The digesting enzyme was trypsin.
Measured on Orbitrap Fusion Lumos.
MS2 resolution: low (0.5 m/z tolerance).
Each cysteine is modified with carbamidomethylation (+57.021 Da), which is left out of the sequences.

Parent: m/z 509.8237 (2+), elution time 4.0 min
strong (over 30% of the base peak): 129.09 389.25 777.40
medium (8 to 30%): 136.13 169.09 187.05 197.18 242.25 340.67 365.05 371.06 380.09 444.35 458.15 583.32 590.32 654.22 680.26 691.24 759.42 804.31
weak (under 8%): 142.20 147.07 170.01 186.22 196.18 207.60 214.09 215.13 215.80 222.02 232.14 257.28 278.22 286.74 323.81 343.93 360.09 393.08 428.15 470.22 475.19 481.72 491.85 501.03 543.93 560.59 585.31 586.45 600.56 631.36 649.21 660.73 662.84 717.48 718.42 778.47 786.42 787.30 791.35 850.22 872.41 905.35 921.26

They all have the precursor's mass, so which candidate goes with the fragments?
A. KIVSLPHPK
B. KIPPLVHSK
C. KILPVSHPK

B, i.e. KIPPLVHSK. Matched b and y ions per candidate: 7 for A, 11 for B and 5 for C.

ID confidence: near certain
Explained peaks: 129.09 -> y(1)-H2O, 147.07 -> y(1), 214.09 -> a(2), 242.25 -> b(2), 340.67 -> y(6) 2+, 371.06 -> y(3), 389.25 -> y(7) 2+, 470.22 -> y(4), 583.32 -> y(5), 631.36 -> b(6)-NH3, 680.26 -> y(6), 759.42 -> y(7)-H2O, 777.40 -> y(7), 778.47 -> y(7) isotope